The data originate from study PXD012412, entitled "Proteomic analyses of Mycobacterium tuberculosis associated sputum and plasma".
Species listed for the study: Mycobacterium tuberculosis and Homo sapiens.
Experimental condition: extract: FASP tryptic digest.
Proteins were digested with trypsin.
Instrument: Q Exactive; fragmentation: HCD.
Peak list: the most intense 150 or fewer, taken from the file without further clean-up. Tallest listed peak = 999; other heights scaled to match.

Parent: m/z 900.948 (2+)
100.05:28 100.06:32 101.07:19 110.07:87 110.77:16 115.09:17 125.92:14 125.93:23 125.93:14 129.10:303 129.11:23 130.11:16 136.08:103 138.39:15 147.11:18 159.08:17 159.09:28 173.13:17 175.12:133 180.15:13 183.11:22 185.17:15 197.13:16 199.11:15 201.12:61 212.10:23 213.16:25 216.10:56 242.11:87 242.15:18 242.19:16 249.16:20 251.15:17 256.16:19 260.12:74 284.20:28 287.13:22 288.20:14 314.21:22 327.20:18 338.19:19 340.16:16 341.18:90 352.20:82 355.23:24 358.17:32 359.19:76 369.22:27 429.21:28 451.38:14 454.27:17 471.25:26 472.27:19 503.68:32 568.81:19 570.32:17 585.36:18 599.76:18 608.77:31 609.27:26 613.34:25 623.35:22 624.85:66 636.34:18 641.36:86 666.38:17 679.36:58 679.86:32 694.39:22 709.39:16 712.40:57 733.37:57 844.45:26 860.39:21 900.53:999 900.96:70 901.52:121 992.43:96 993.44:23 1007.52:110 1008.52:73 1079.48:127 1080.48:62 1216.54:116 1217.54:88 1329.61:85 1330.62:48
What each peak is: y1 175.12; y6 733.37; y9 992.43; y10 1079.48; y11 1216.54; y11++ 608.77; y12 1329.61; b2 159.08; b3 260.12; b4 359.19; b5 472.27; b6 585.36; y2-NH3 287.13; y3-NH3 358.17; y11-H2O++ 599.76; b3-H2O 242.11; b4-H2O 341.18; b5-H2O 454.27; internal-TVI 314.21; Imm-Q 101.07; Imm-H 110.07; y11++ M+1 609.27; y9 M+1 993.44; y10 M+1 1080.48; y11 M+1 1217.54; y12 M+1 1330.62
Candidates, best first: {"SATVILHSGSDMVQAER": "99%"}
Mods: none | Elemental formula: C74H125N23O27S | Share of listed intensity explained: 32% | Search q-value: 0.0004 | Species: Homo sapiens | Observed mass: 1799.881 Da | Specificity: one end was not made by the enzyme | Order not fixed by the main ion series: S1-A2, G9-D11, M12-E16